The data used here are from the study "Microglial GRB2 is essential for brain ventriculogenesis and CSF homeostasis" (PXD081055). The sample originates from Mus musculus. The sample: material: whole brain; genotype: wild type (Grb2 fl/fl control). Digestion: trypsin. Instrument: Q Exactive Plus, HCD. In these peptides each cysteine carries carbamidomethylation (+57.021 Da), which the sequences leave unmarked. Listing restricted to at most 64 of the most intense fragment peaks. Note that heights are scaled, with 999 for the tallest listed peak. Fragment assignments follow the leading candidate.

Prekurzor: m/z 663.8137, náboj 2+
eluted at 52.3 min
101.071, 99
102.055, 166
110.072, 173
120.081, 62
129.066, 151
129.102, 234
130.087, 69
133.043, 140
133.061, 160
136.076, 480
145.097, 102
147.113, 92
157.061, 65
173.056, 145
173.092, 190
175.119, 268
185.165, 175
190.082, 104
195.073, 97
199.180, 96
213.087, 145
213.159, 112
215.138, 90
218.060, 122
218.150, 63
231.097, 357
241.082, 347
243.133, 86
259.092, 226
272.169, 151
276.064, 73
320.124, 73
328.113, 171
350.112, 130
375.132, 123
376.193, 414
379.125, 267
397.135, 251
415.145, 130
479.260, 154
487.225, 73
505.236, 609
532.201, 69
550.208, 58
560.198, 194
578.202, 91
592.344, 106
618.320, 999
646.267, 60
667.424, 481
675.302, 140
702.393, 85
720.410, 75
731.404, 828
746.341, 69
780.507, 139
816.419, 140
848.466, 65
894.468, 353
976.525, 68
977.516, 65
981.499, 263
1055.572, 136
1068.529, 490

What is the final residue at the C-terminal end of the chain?
R, arginine.

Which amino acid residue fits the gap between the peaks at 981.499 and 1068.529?
For a gap of 87.030, the match is serine (S), with residue mass 87.032.

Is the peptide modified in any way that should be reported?
No reportable modification.

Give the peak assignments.
175.119 → y1
376.193 → y3
505.236 → y4
618.320 → y5
731.404 → y6
894.468 → y7
981.499 → y8
1068.529 → y9
259.092 → b2
487.225 → y4-H2O
241.082 → b2-H2O
328.113 → b3-H2O
415.145 → b4-H2O
102.055 → a1
231.097 → a2
215.138 → internal LE-CO
243.133 → internal LE
136.076 → Y immonium

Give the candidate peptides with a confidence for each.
{"EESSYLLESNR": "99%"}

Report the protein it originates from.
Protein RUFY3 (Rufy3, Q9D394), residues 318 to 328.

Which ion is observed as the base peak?
For m/z 618.320, the assignment is y5: the last 5 residues (LESNR), charge 1+.

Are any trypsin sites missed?
None.

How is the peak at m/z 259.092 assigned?
At m/z 259.092: b2, corresponding to the first 2 residues (EE), charge 1+.